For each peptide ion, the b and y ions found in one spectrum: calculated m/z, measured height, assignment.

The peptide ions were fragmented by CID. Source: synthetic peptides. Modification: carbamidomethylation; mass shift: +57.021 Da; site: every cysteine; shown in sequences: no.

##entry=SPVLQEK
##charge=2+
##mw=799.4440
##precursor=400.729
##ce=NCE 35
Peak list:
147.113 [40] <y1>
185.092 [290] <b2>
276.155 [50] <y2>
284.160 [240] <b3>
308.687 [210] <y5(2+)>
357.213 [1000] <y6(2+)>
404.214 [20] <y3>
517.298 [700] <y4>
525.303 [40] <b5>
616.366 [860] <y5>
654.346 [80] <b6>
713.419 [40] <y6>

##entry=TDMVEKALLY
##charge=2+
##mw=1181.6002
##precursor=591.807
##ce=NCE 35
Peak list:
182.081 [260] <y1>
217.082 [90] <b2>
295.165 [330] <y2>
348.122 [190] <b3>
408.249 [40] <y3>
444.728 [70] <b8(2+)>
447.191 [220] <b4>
479.286 [70] <y4>
483.770 [160] <y8(2+)>
501.270 [430] <b9(2+)>
541.284 [30] <y9(2+)>
576.233 [150] <b5>
607.381 [130] <y5>
704.328 [60] <b6>
736.424 [530] <y6>
775.365 [70] <b7>
835.492 [260] <y7>
888.450 [620] <b8>
966.533 [220] <y8>
1001.534 [1000] <b9>

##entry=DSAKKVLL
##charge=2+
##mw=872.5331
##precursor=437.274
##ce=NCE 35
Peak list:
132.102 [54] <y1>
201.603 [130] <b4(2+)>
203.066 [141] <b2>
245.186 [141] <y2>
274.103 [22] <b3>
300.726 [54] <y5(2+)>
315.184 [54] <b6(2+)>
336.244 [326] <y6(2+)>
371.727 [413] <b7(2+)>
379.760 [1000] <y7(2+)>
402.198 [33] <b4>
472.349 [120] <y4>
530.293 [76] <b5>
600.444 [174] <y5>
629.362 [174] <b6>
671.481 [185] <y6>
742.446 [163] <b7>

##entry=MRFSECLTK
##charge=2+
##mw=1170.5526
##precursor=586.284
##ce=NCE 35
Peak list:
248.160 [286] <y2>
261.628 [18] <b4(2+)>
288.149 [107] <b2>
325.663 [18] <y5(2+)>
326.150 [36] <b5(2+)>
361.245 [71] <y3>
369.179 [18] <y6(2+)>
406.165 [89] <b6(2+)>
435.217 [36] <b3>
462.707 [54] <b7(2+)>
513.231 [500] <b8(2+)>
521.275 [732] <y4>
522.249 [268] <b4>
650.318 [89] <y5>
651.292 [679] <b5>
737.350 [107] <y6>
811.323 [393] <b6>
884.418 [393] <y7>
924.407 [1000] <b7>
1025.454 [768] <b8>

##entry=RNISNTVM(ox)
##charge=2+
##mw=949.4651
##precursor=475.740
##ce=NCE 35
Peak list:
166.053 [380] <y1>
265.122 [60] <y2>
343.683 [10] <b6(2+)>
366.169 [40] <y3>
384.235 [100] <b3>
393.217 [60] <b7(2+)>
567.244 [30] <y5>
585.310 [50] <b5>
686.358 [80] <b6>
785.426 [1000] <b7>

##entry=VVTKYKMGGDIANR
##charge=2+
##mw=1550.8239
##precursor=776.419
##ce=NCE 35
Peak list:
289.162 [30] <y2>
300.192 [40] <b3>
360.199 [50] <y3>
428.287 [100] <b4>
473.283 [600] <y4>
481.248 [20] <y9(2+)>
540.281 [20] <b10(2+)>
562.779 [100] <y10(2+)>
588.310 [60] <y5>
591.350 [360] <b5>
626.827 [310] <y11(2+)>
645.331 [120] <y6>
677.351 [890] <y12(2+)>
702.353 [790] <y7>
719.445 [130] <b6>
726.885 [110] <y13(2+)>
833.393 [1000] <y8>
850.486 [170] <b7>
907.507 [70] <b8>
961.488 [710] <y9>
964.528 [50] <b9>
1079.555 [370] <b10>
1124.552 [740] <y10>
1192.639 [60] <b11>
1252.647 [50] <y11>
1263.677 [40] <b12>
1353.694 [60] <y12>
1377.719 [40] <b13>

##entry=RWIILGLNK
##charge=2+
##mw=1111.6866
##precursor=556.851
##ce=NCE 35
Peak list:
261.156 [230] <y2>
285.182 [40] <b4(2+)>
341.724 [20] <b5(2+)>
343.188 [30] <b2>
370.234 [20] <b6(2+)>
374.240 [70] <y3>
426.776 [1000] <b7(2+)>
431.261 [220] <y4>
456.272 [160] <b3>
478.800 [40] <y8(2+)>
483.798 [30] <b8(2+)>
544.345 [250] <y5>
569.356 [260] <b4>
657.429 [90] <y6>
682.440 [450] <b5>
739.461 [350] <b6>
770.513 [50] <y7>
852.545 [660] <b7>
956.593 [80] <y8>
966.588 [400] <b8>

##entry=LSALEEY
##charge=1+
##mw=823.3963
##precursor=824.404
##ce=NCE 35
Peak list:
272.160 [50] <b3>
311.124 [40] <y2>
385.245 [110] <b4>
440.166 [100] <y3>
514.287 [470] <b5>
553.250 [110] <y4>
624.288 [180] <y5>
643.330 [1000] <b6>
711.320 [60] <y6>